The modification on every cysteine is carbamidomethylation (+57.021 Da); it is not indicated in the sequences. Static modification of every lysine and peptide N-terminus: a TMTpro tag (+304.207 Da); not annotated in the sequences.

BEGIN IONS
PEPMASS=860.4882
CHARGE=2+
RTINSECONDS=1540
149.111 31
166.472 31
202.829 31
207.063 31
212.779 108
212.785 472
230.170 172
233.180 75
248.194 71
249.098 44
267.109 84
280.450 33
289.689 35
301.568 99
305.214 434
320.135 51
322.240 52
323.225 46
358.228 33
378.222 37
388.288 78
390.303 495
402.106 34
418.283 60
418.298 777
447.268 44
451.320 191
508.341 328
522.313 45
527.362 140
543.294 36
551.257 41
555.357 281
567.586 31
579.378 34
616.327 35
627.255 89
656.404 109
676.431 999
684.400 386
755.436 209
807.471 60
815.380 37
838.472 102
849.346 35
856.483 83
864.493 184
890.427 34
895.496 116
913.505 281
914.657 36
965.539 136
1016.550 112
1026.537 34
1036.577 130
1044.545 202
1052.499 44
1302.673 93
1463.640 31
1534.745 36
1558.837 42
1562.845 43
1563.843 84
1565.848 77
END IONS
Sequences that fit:
1. IHEATGMPAGK, probability 0.99
Chemical formula: C63[13C]14H128N16[15N]4O21S; Monoisotopic mass: 1718.9635 Da; Share of listed intensity explained: 72%; Bond coverage: 10 of 10; From protein: Splicing factor 3A subunit 1 (Sf3a1, D3ZQM0); Species: Rattus norvegicus; Precursor neutral mass: 1718.962 Da
Ion assignments: 249.098: internal HE-H2O; 267.109: internal HE; 305.214: whole tag; 390.303: a1; 418.298: b1; 451.320: y1; 508.341: y2; 527.362: a2; 555.357: b2; 579.378: y3; 656.404: a3; 676.431: y4; 684.400: b3; 755.436: b4; 807.471: y5; 838.472: b5-H2O; 856.483: b5; 864.493: y6; 895.496: b6-H2O; 913.505: b6; 965.539: y7; 1016.550: a7; 1026.537: b7-H2O; 1036.577: y8; 1044.545: b7; 1302.673: y10

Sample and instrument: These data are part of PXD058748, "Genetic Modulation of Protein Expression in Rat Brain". In terms of species, the sample is from Rattus norvegicus. The sample: material: whole brain. The protease used was trypsin. Instrument: Orbitrap Fusion, HCD.